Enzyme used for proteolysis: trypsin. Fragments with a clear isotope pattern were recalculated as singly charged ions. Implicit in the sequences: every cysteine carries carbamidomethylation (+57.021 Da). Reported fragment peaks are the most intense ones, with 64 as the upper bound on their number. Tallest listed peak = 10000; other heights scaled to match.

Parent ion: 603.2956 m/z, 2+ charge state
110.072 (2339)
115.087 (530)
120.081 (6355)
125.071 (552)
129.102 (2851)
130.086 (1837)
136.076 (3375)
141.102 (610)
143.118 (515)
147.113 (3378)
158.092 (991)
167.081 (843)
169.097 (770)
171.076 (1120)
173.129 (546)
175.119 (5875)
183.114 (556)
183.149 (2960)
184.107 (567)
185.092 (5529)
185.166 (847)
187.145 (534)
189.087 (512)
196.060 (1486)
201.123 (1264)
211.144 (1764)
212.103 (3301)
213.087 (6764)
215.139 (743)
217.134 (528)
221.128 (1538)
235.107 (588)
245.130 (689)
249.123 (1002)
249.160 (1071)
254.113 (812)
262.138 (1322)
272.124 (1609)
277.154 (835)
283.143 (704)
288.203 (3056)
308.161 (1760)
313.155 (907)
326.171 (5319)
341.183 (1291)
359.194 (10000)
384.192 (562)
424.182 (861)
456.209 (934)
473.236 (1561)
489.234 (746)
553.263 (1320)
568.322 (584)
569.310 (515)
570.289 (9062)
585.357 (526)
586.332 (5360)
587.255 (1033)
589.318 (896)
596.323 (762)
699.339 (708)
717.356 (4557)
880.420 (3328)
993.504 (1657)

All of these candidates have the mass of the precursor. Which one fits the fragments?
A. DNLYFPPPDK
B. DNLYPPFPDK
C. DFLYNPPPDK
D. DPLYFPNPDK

D, which is DPLYFPNPDK.

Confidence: confident, 99%
Labelled peaks: 147.11 -> y1 +K | 262.14 -> y2 +D | 359.19 -> y3 +P | 473.24 -> y4 +N | 570.29 -> y5 +P | 717.36 -> y6 +F | 880.42 -> y7 +Y | 993.50 -> y8 +L | 213.09 -> b2 +DP | 326.17 -> b3 +L | 489.23 -> b4 +Y | 129.10 -> y1-H2O | 130.09 -> y1-NH3 | 341.18 -> y3-H2O | 456.21 -> y4-NH3 | 553.26 -> y5-NH3 | 308.16 -> b3-H2O | 185.09 -> a2 | 183.15 -> int(PL-CO) | 184.11 -> int(PN-CO) | 211.14 -> int(PL) | 212.10 -> int(PN) | 217.13 -> int(FP-CO) | 245.13 -> int(FP) | 249.16 -> int(LY-CO) | 277.15 -> int(LY) | 424.18 -> int(PNPD) | 120.08 -> immonium F | 136.08 -> immonium Y